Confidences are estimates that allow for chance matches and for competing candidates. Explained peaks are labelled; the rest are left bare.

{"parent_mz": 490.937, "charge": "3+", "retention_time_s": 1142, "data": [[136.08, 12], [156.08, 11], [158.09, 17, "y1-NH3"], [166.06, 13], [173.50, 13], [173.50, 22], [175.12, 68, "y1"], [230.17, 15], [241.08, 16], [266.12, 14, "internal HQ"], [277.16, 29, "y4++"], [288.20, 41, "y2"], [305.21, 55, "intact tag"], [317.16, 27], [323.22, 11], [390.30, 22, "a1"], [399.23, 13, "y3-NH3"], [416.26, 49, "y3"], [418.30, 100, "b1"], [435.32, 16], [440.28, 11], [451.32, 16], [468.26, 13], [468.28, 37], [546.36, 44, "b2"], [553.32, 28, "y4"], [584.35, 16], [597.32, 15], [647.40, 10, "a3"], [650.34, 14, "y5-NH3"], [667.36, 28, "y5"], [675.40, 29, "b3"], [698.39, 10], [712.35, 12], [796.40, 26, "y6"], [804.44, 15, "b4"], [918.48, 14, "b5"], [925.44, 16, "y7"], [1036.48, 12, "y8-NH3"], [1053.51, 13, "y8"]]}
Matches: {"(tmtpro)-LQEENHQLR": "firm"}
Formula: C56[13C]7H104N18[15N]2O20
Calculated monoisotopic mass: 1469.7911 Da
Explained intensity: 70%
Backbone bonds with an ion: 8 of 8
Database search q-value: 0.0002
Protein: RUN and FYVE domain containing 2 (Rufy2, A0A0G2K4D6)
Protein positions: 382-390
Species: Rattus norvegicus
Measured neutral mass: 1469.789 Da

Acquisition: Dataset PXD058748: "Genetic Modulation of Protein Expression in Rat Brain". Taxon: Rattus norvegicus. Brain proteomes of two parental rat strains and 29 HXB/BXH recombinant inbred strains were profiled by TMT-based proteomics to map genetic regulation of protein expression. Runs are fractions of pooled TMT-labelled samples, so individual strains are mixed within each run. Experimental condition: material: whole brain. Digestion: trypsin. Instrument used: Orbitrap Fusion. Fragmentation used: HCD.